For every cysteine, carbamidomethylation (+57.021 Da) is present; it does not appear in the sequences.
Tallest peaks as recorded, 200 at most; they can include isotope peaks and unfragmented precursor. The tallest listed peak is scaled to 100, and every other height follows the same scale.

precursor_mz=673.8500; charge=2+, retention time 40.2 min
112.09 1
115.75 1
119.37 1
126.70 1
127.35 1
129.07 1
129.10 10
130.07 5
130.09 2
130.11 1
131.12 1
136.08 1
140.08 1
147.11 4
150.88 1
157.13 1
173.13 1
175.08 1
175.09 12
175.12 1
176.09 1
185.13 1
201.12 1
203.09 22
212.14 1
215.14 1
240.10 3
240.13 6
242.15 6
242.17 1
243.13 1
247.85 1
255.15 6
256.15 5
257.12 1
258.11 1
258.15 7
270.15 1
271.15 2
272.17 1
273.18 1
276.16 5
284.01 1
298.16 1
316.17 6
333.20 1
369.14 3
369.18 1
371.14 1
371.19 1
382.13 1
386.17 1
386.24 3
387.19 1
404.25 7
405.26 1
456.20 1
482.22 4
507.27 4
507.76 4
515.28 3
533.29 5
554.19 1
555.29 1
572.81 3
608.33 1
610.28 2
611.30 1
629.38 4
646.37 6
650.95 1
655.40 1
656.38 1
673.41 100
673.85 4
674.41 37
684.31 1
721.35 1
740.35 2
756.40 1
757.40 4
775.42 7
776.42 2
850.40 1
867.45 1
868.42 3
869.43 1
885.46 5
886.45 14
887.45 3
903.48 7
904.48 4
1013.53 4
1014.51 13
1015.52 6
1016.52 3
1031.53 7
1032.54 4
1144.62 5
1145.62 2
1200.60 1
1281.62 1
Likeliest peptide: MAIQQELEKEK
Confidence in the match: 0.99
Other contenders: none close
Error: -4.2 ppm
Bonds covered: 10 of 10
Protein match: STAM-binding protein (STAMBP, O95630)
Taxon: Homo sapiens
Observed mass: 1345.685 Da
Assignments:
129.10  y1-H2O
130.09  y1-NH3
130.11  y1-H2O M+1
147.11  y1
157.13  int AI-CO
175.09  a2
176.09  a2 M+1
185.13  int AI
203.09  b2
215.14  int EL-CO
240.10  int QE-H2O
242.15  int IQ
243.13  int EL
257.12  int QQ
258.11  int QE
258.15  y2-H2O
276.16  y2
298.16  b3-H2O
316.17  b3
369.18  int EKE-H2O
371.19  int QEL
386.17  int QQE
386.24  y3-H2O
387.19  int EKE
404.25  y3
405.26  y3 M+1
507.27  y8-H2O++
507.76  y8-NH3++
515.28  y4-H2O
533.29  y4
572.81  y9++
608.33  y10++
646.37  y5
673.85  precursor++
684.31  b6-NH3
757.40  y6-H2O
775.42  y6
776.42  y6 M+1
885.46  y7-H2O
886.45  y7-NH3
887.45  y7-NH3 M+1
903.48  y7
904.48  y7 M+1
1013.53  y8-H2O
1014.51  y8-NH3
1015.52  y8-NH3 M+1
1031.53  y8
1032.54  y8 M+1
1144.62  y9
1145.62  y9 M+1
1200.60  b10

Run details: The sample derives from Homo sapiens. MS2 fragmentation method: HCD.